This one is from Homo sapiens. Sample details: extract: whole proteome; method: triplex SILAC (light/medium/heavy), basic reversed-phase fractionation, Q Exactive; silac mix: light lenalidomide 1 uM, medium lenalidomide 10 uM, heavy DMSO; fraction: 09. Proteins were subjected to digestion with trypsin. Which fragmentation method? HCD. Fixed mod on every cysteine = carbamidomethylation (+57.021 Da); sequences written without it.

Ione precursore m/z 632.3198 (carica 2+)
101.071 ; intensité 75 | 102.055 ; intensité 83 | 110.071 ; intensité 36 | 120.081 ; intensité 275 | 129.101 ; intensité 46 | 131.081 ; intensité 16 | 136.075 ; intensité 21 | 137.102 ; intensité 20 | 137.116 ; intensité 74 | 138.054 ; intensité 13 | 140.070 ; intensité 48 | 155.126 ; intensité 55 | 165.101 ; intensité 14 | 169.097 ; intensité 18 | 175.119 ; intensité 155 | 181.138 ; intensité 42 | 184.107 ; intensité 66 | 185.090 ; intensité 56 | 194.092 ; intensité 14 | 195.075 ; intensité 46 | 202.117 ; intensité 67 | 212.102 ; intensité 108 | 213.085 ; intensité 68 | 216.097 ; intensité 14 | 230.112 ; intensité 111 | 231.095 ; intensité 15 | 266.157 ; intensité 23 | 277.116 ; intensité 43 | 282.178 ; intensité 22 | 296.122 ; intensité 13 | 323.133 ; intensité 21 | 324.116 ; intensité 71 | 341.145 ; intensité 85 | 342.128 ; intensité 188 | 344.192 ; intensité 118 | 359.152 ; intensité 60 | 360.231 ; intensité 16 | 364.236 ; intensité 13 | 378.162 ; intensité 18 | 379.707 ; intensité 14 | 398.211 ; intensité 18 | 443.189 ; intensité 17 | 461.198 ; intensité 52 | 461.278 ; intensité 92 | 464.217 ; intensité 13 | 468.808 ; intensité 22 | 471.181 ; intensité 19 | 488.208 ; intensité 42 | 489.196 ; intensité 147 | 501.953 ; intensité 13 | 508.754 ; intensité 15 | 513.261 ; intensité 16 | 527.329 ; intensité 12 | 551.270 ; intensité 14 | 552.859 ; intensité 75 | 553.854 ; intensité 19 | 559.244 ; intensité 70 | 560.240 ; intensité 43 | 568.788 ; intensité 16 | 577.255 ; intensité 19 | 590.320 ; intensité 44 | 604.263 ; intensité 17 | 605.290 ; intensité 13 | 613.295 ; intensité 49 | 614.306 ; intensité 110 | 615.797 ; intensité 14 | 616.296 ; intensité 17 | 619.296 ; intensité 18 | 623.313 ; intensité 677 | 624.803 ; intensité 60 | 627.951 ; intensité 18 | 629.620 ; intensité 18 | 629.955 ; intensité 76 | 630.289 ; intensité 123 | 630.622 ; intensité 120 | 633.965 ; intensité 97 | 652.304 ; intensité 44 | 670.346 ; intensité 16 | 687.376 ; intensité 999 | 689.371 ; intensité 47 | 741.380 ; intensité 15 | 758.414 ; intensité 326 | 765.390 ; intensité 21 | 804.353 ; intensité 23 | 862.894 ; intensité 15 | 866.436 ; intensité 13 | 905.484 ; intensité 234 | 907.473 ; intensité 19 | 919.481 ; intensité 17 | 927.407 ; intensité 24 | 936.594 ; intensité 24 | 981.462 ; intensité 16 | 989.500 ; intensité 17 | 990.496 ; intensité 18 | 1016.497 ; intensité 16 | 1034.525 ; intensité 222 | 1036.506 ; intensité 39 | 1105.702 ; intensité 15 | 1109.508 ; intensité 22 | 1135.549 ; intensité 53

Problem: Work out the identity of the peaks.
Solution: 175.119 (y1 +R), 360.231 (y3 +GK), 461.278 (y4 +T), 590.320 (y5 +E), 687.376 (y6 +P), 344.192 (y6^2), 758.414 (y7 +A), 379.707 (y7^2), 905.484 (y8 +F), 1034.525 (y9 +E), 1135.549 (y10 +T), 230.112 (b2 +QT), 359.152 (b3 +E), 577.255 (b5 +FA), 670.346 (y6-17), 741.380 (y7-17), 1016.497 (y9-18), 508.754 (y9-18^2), 212.102 (b2-18), 213.085 (b2-17), 341.145 (b3-18), 342.128 (b3-17), 488.208 (b4-18), 489.196 (b4-17), 559.244 (b5-18), 560.240 (b5-17), 101.071 (a1), 202.117 (a2), 623.313 (precursor-18^2), 169.097 (internal AP), 231.095 (internal TE), 277.116 (internal EF), 378.162 (internal TEF), 513.261 (internal PETGK), 102.055 (imm E), 120.081 (imm F)

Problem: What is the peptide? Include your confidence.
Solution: QTEFAPETGKR 99%

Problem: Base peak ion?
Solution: Peak m/z 687.376 -> y6: the last 6 residues (PETGKR), charge 1+.

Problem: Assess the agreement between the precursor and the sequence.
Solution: Using the theoretical m/z of 632.3200, one obtains an error of -0.4 ppm.

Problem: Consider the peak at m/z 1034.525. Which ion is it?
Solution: m/z 1034.525: y9, the last 9 residues (EFAPETGKR), charge 1+.